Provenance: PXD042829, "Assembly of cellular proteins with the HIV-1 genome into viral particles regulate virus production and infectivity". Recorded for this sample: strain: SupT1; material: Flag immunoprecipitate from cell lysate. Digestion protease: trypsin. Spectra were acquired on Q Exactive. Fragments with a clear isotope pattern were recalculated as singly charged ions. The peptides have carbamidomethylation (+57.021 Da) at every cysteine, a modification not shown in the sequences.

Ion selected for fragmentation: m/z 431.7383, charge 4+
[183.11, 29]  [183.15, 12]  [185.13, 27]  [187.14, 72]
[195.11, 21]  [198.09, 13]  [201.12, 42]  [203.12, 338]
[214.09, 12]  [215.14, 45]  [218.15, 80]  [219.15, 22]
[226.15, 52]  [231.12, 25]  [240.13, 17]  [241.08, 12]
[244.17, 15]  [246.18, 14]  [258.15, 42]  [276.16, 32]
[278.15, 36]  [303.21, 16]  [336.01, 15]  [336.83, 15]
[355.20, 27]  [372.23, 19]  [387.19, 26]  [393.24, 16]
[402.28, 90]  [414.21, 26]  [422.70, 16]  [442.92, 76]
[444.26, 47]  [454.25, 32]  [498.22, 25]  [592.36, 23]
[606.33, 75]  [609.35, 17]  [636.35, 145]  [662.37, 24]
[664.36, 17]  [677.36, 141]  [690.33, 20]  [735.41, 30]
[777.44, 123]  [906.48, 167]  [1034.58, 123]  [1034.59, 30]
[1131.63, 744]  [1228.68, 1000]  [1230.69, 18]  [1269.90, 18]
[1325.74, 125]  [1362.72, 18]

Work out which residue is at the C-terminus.
Arginine, R.

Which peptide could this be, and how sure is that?
- VMPAPPPKENAW(+3.99)VKR (90%)

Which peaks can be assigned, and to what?
402.28 -> y3, 592.36 -> y4, 777.44 -> y6, 906.48 -> y7, 1034.58 -> y8, 1131.63 -> y9, 1228.68 -> y10, 1325.74 -> y11, 231.12 -> b2, 606.33 -> y10-NH3 2+, 203.12 -> a2, 195.11 -> int(PP), 226.15 -> int(PK), 240.13 -> int(KE-H2O), 258.15 -> int(KE), 355.20 -> int(PKE)